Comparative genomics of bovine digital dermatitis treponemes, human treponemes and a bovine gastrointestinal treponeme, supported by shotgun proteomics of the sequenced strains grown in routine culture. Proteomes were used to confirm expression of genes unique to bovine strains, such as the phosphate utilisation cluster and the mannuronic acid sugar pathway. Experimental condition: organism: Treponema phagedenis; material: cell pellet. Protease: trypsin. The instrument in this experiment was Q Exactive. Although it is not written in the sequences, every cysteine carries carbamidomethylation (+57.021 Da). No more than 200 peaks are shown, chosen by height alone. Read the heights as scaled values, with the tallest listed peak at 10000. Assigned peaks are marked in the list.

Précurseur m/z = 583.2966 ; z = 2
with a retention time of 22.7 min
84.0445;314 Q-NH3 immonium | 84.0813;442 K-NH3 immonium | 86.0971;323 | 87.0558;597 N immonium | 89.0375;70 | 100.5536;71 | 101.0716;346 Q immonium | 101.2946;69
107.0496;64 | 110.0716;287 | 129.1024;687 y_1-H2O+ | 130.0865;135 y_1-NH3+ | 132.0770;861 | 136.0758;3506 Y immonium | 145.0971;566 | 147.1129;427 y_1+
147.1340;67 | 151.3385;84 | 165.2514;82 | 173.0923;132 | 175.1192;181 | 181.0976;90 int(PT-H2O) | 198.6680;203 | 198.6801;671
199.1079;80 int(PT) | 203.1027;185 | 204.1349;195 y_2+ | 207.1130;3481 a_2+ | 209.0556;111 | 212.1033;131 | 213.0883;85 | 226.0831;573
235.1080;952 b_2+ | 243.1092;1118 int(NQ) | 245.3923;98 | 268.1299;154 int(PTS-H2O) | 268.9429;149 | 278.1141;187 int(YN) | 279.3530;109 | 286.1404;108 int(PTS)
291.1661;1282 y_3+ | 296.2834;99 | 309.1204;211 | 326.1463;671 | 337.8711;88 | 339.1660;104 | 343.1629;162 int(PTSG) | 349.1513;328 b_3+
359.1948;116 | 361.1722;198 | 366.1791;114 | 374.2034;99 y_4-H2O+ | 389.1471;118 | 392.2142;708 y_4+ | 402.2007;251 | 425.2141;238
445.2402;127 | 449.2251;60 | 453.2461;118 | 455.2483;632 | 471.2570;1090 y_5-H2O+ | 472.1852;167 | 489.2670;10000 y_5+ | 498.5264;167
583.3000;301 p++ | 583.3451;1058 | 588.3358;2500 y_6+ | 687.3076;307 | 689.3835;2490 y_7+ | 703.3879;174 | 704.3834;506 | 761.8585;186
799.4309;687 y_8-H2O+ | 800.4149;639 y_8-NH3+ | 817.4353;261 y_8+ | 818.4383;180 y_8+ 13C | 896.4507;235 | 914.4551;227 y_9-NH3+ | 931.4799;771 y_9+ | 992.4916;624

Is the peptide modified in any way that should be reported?
The answer is no.

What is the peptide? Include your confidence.
AYNQTVPTSGK, probability 99%

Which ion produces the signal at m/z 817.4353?
That peak, m/z 817.4353, is y_8+: the last 8 residues (QTVPTSGK), charge 1+.

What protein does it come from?
Transcription termination factor Rho (rho, A0A0B7H1W5, Treponema phagedenis), residues 378 to 388; number of other genes with the same peptide: 1.

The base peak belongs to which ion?
mz=489.2670; ion=y_5+; description=the last 5 residues (PTSGK), charge 1+